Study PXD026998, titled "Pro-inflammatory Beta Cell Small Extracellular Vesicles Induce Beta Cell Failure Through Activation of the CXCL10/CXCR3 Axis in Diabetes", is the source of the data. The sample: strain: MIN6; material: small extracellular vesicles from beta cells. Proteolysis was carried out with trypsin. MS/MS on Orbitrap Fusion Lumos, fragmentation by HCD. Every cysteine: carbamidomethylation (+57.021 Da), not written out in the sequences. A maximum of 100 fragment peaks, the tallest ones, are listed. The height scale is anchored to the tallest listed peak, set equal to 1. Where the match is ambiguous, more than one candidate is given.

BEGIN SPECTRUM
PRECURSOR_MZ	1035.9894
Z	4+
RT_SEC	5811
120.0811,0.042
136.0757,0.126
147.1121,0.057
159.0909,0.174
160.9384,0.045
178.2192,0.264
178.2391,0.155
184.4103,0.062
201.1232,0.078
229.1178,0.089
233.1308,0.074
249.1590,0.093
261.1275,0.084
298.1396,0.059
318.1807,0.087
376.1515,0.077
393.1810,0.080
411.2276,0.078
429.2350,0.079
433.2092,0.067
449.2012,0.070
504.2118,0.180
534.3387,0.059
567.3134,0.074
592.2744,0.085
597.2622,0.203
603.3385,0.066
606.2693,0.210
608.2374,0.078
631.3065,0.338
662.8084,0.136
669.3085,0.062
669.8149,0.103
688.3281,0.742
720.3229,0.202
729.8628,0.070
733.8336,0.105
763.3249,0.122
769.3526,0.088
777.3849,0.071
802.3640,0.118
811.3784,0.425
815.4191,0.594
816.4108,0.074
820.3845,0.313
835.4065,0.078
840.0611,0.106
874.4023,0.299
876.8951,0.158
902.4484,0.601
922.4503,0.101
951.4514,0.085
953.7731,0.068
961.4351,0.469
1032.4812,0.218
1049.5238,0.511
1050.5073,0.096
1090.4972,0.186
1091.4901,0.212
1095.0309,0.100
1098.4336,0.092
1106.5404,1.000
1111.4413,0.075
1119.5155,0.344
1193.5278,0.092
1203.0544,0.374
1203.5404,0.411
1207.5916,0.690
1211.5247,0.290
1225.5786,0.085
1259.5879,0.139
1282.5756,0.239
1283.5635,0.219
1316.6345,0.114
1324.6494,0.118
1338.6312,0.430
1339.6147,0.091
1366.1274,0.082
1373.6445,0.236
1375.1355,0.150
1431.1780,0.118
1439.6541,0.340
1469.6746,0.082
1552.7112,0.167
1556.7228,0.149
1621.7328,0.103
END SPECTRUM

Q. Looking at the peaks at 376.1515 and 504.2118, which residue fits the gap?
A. Observed difference: 128.0603. Matching residue: glutamine (Q). Residue mass: 128.0586.

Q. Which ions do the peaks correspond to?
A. 147.1121: y1+ +K; 318.1807: y3+ +NG; 433.2092: y4+ +D; 631.3065: y6+ +PT; 688.3281: y7+ +G; 874.4023: y8+ +W; 961.4351: y9+ +S; 1032.4812: y10+ +A; 1119.5155: y11+ +S; 1282.5756: y12+ +Y; 261.1275: b2+ +M(+15.99)L; 376.1515: b3+ +D; 504.2118: b4+ +Q; 1111.4413: b9+; 1090.4972: b19++; 1203.0544: b21++ +PQ; 1259.5879: b22++ +L; 1373.6445: b24++ +ID; 1106.5404: y20-H2O++; 233.1308: a2+; 567.3134: int(PQLID); 608.2374: int(PFM(+15.99)TD); 120.0811: Imm-F; 136.0757: Imm-Y; 159.0909: Imm-W

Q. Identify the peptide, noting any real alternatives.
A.
1. M(+15.99)LDQPFM(+15.99)TDIIEASSISHMPQLIDIYSASWGPTDNGK	98%

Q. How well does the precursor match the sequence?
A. The theoretical value, m/z 1035.9864, yields a relative error of +2.9 ppm.

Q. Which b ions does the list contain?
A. b2, b3, b4, b9, b19, b21, b22 and b24.